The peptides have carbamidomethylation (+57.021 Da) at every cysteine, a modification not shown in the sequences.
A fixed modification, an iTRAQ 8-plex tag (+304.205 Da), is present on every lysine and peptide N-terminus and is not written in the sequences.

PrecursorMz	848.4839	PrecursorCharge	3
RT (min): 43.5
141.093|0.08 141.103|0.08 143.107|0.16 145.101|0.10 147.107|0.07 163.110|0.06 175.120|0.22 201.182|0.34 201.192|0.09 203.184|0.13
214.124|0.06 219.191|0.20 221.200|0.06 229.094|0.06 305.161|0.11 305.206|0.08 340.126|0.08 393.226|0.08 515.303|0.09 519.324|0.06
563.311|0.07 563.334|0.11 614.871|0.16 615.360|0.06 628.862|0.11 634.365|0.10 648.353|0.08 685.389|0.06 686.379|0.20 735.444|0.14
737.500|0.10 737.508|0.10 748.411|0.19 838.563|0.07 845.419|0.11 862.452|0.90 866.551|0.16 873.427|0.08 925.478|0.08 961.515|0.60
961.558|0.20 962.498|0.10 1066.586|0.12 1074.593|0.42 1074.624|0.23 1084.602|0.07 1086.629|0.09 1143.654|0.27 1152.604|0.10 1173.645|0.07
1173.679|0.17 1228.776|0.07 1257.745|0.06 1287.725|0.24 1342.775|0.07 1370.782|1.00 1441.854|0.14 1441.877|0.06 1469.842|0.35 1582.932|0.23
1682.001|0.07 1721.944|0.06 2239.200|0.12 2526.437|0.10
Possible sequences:
- KEYGGLNVLVNNAGIAFR - high, 99%
Molecular formula: C101[13C]14H187N31[15N]2O31; Error: -7.2 ppm; Bond coverage: 15 of 17; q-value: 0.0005; Source protein: Carbonyl reductase [NADPH] 3 (Cbr3, Q8K354); Location: 79-96; Species: Mus musculus; Neutral mass: 2542.430 Da; Stretches of unproven order: G14-I15, A16-F17
Identified fragments: 175.120: y1+, 229.094: NN internal, 305.161: y2-NH3+, 393.226: y3+, 515.303: b3++, 563.334: y5+, 628.862: b6++, 634.365: y6+, 735.444: b8++, 737.508: b1+, 748.411: y7+, 838.563: a2+, 845.419: y8-NH3+, 862.452: y8+, 866.551: b2+, 961.515: y9+, 1074.593: y10+, 1086.629: b4+, 1143.654: b5+, 1173.679: y11+, 1287.725: y12+, 1370.782: b7+, 1441.854: a8+, 1469.842: b8+, 1582.932: b9+, 1682.001: b10+

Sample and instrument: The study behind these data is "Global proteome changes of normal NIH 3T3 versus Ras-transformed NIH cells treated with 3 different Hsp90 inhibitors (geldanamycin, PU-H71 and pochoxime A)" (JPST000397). Organism: Mus musculus. Sample details: material: cultured fibroblast cells; time: 24 h treatment; medium: DMEM with 10% fetal bovine serum; mixed in run: normal NIH-3T3 and Ras-transformed NIH-3T3 cells treated with vehicle (DMSO), geldanamycin, PU-H71 or pochoxime A. enzyme=trypsin. What were the spectra measured on? TripleTOF 5600.